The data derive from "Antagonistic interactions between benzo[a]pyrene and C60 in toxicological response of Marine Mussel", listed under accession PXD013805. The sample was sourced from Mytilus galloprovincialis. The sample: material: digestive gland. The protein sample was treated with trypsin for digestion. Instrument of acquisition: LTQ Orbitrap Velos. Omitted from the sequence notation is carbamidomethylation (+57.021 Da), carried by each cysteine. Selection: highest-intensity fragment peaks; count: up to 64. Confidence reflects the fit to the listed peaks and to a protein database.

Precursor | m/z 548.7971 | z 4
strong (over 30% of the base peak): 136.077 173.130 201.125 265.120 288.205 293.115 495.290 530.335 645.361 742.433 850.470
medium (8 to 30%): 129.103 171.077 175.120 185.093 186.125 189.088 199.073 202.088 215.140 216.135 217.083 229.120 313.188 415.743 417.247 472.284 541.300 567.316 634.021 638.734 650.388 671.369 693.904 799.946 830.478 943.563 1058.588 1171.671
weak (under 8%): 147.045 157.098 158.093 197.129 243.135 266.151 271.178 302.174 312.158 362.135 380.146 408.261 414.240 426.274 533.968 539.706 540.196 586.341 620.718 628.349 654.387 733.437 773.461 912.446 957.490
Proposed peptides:
1. YESLTDPSKLDLGKDLEIR (confidence 0.99)
Calculated mass: 2191.1372 Da | Precursor mass error: +10.1 ppm | Intensity explained: 89% | Backbone bonds with an ion: 17 of 18 | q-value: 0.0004 | Neutral mass: 2191.159 Da
Assignments:
136.077: imm. Y
157.098: internal-PS-28
158.093: y1-17
173.130: internal-SL-28
175.120: y1
185.093: internal-PS
186.125: internal-GK
189.088: internal-ES-28
197.129: internal-LT-18
199.073: internal-ES-18
201.125: internal-SL
215.140: internal-LT
216.135: internal-SK
217.083: internal-ES
229.120: internal-LD
243.135: internal-LE
265.120: a2
271.178: y2-17
288.205: y2
293.115: b2
302.174: internal-SLT
313.188: internal-PSK
362.135: b3-18
380.146: b3
414.240: internal-DLGK
415.743: y7(2+)
417.247: y3
426.274: internal-PSKL
472.284: y8(2+)
495.290: y13(3+)
530.335: y4
541.300: internal-PSKLD
567.316: y15(3+)
586.341: y10(2+)
634.021: y17(3+)
645.361: y5
650.388: y11(2+)
654.387: internal-PSKLDL
693.904: y12(2+)
742.433: y13(2+)
773.461: y6
799.946: y14(2+)
830.478: y7
850.470: y15(2+)
943.563: y8
1058.588: y9
1171.671: y10